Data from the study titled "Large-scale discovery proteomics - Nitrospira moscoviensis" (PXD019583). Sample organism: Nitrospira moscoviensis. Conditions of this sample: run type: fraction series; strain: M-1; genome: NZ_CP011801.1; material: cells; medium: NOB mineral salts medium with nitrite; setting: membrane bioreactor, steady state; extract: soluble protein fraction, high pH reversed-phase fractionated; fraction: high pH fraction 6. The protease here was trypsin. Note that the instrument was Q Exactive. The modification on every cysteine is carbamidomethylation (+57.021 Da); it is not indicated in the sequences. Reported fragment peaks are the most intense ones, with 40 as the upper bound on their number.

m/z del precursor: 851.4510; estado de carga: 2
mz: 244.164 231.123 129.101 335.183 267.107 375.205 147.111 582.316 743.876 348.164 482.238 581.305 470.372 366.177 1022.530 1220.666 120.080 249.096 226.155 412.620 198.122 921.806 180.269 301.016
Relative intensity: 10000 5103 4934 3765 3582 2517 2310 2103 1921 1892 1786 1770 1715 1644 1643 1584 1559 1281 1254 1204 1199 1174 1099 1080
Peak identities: {"F immonium": 120.080, "y1-H2O": 129.101, "y1": 147.111, "b2-H2O": 198.122, "y2-H2O": 226.155, "y2": 244.164, "internal-HE-H2O": 249.096, "internal-HE": 267.107, "b3-H2O": 335.183, "internal-HEV-H2O": 348.164, "internal-HEV": 366.177, "y3": 375.205, "b4": 482.238, "b5": 581.305, "b11-NH3^2": 582.316, "y13^2": 743.876, "y9": 1022.530, "y11": 1220.666}
Candidate sequences: {"SKHEVVAQTVTFMPK": "99%"}
Modifications: none | Formula: C76H124N20O22S | Explained intensity: 80% | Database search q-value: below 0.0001 | From protein: Single-stranded DNA-binding protein (ssb, A0A0K2G806) | Location: 94-108 | Precursor neutral mass: 1700.887 Da | Residues whose order the peaks leave open: S1-K2, H3-E4, A7-F12